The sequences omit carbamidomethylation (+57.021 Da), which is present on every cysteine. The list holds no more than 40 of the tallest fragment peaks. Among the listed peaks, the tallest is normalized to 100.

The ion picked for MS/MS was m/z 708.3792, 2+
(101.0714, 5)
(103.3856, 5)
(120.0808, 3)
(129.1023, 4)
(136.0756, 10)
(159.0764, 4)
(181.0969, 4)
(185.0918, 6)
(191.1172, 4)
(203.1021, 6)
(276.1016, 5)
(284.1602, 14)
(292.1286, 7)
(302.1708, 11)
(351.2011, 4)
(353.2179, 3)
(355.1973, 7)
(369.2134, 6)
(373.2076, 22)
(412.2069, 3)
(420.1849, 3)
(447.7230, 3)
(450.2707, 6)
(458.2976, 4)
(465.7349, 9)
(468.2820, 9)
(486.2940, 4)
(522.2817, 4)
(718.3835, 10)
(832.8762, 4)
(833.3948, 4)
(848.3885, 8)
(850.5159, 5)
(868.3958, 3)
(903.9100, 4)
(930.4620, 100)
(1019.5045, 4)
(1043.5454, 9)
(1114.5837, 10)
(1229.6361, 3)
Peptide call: TTVALPN(+0.98)GTGQTVR (prob. 90%)
Theoretical neutral mass: 1414.7416 Da
Error: +1.6 ppm
Backbone bonds with an ion: 5 of 13
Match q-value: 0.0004
Measured neutral mass: 1414.744 Da
Explained peaks: 718.3835 y7+ | 930.4620 y9+ | 465.7349 y9++ | 1043.5454 y10+ | 522.2817 y10++ | 1114.5837 y11+ | 203.1021 b2+ | 302.1708 b3+ | 373.2076 b4+ | 486.2940 b5+ | 185.0918 b2-H2O+ | 284.1602 b3-H2O+ | 355.1973 b4-H2O+ | 468.2820 b5-H2O+ | 458.2976 a5+ | 159.0764 int(GT) | 101.0714 imm. Q

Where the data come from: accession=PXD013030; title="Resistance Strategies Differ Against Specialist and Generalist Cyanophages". Recorded for this sample: organism: Synechococcus; treatment: cyanophage infection. Enzyme used for proteolysis: trypsin. MS instrument: Q Exactive | fragmentation: HCD.